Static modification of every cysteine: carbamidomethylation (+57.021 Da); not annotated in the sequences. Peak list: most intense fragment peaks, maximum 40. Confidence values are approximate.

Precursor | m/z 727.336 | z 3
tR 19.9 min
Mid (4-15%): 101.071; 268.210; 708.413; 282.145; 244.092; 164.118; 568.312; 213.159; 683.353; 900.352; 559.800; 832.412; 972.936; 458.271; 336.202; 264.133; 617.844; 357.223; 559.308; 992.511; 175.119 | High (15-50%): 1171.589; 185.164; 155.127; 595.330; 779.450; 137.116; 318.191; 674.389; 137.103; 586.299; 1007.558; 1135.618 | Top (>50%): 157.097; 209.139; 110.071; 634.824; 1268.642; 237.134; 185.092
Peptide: HVVSCSSQDSTHCAENLLK[Label:13C(6)15N(2)] (90%)
PTMs: a heavy SILAC label on K19 | Theoretical neutral mass: 2178.9878 Da | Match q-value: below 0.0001 | Protein match: DNA repair protein XRCC1 (XRCC1, P18887) | Residues: 8-26 | Precursor neutral mass: 2178.986 Da | Order not shown by the fragments: H1-V2, S4-T11, H12-N16
Fragment matches: {"101.071": "imm(Q)", "110.071": "imm(H)", "137.116": "y(1)-H2O", "155.127": "y(1)", "209.139": "a(2)", "237.134": "b(2)", "268.210": "y(2)", "318.191": "b(3)-H2O", "336.202": "b(3)", "900.352": "b(16)^2", "992.511": "y(8)"}

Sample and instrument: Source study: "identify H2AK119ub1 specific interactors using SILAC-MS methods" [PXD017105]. Source organism: Homo sapiens. Experimental condition: strain: HEK293T; material: nuclear extract pull-down; extract: mononucleosome pull-down, in-gel digest; bait: H2AK119ub1 mononucleosome and unmodified H2A mononucleosome mixed. Proteins were proteolysed with trypsin. Mass spectrometer Q Exactive, fragmentation HCD.